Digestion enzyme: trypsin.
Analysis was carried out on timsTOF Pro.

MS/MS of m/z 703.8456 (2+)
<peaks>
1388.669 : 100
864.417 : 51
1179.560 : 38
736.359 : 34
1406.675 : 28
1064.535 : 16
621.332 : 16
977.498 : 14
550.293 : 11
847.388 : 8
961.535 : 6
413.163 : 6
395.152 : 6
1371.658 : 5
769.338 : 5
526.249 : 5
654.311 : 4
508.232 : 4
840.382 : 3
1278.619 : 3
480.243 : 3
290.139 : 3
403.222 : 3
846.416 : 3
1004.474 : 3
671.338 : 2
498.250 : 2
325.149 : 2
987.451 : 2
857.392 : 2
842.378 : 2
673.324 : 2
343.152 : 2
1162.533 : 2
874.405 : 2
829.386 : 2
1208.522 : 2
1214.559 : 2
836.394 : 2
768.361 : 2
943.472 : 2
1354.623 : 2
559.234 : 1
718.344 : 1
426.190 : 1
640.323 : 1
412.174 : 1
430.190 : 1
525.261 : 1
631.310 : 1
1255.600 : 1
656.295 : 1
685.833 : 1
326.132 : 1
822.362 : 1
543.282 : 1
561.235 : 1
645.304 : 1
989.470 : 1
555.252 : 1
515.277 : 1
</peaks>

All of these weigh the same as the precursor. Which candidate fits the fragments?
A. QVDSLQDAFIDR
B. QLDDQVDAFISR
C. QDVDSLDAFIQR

A - QVDSLQDAFIDR. Matched b and y ion counts: 14 for A, 1 for B and 2 for C.

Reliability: firm
Peak labels: 290.14 y2 | 325.15 b3-H2O | 326.13 b3-NH3 | 403.22 y3 | 412.17 b4-H2O | 413.16 b4-NH3 | 430.19 b4 | 480.24 y8-H2O^2 | 515.28 a5 | 525.26 b5-H2O | 526.25 b5-NH3 | 543.28 b5 | 550.29 y4 | 621.33 y5 | 631.31 y11-NH3^2 | 654.31 b6-NH3 | 671.34 b6 | 718.34 y6-H2O | 736.36 y6 | 768.36 b7-H2O | 769.34 b7-NH3 | 840.38 b8-NH3 | 846.42 y7-H2O | 847.39 y7-NH3 | 857.39 b8 | 864.42 y7 | 977.50 y8 | 987.45 b9-NH3 | 1004.47 b9 | 1064.54 y9 | 1162.53 y10-NH3 | 1179.56 y10 | 1214.56 b11-H2O | 1278.62 y11 | 1406.68 parent